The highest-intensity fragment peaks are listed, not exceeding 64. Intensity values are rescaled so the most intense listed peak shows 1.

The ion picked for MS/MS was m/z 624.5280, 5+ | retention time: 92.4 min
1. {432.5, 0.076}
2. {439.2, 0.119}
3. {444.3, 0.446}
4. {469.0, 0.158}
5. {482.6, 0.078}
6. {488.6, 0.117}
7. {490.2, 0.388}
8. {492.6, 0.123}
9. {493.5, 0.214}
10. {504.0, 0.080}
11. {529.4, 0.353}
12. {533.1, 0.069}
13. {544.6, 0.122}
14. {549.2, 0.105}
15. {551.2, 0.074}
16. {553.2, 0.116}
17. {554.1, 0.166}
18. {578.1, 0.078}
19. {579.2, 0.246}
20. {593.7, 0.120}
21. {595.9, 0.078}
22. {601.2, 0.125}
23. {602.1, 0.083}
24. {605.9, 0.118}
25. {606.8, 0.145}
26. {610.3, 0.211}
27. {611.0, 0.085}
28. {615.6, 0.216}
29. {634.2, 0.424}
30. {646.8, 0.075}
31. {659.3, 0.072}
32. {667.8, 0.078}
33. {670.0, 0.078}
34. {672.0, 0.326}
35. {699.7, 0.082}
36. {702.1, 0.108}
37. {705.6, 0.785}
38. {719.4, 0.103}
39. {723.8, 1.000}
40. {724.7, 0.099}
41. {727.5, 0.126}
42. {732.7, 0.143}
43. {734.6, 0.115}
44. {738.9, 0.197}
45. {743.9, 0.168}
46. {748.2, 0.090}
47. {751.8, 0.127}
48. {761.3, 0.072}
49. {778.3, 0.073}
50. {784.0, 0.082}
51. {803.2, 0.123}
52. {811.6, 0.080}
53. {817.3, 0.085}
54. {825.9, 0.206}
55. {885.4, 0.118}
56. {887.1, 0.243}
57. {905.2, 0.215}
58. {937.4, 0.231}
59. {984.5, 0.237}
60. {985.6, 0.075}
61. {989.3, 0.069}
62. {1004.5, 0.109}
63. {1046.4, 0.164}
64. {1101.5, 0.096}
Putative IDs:
- LLSHC[+125.0477]LLVTLASHHPADFTPAVHASLDK	strong, 90%
PTMs: N-ethylmaleimide on C5 | Theoretical neutral mass: 3117.6070 Da | Error: -1.1 ppm | Matched intensity: 24% | Backbone bonds with an ion: 6 of 27 | Observed mass: 3117.604 Da | Stretches of unproven order: L1-V8, A11-H14, P15-T19, P20-H23, A24-K28
Fragment annotation:
ion	m/z
y14(3+)	490.2
y5	533.1
y18(3+)	634.2
y19(3+)	672.0
y20(3+)	705.6
b14(2+)	825.9
y9	937.4
b8	1004.5

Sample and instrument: Protein cleavage by trypsin. Instrument = Orbitrap Fusion Lumos; fragmentation = CID. Fragment m/z values are accurate only to about 0.5.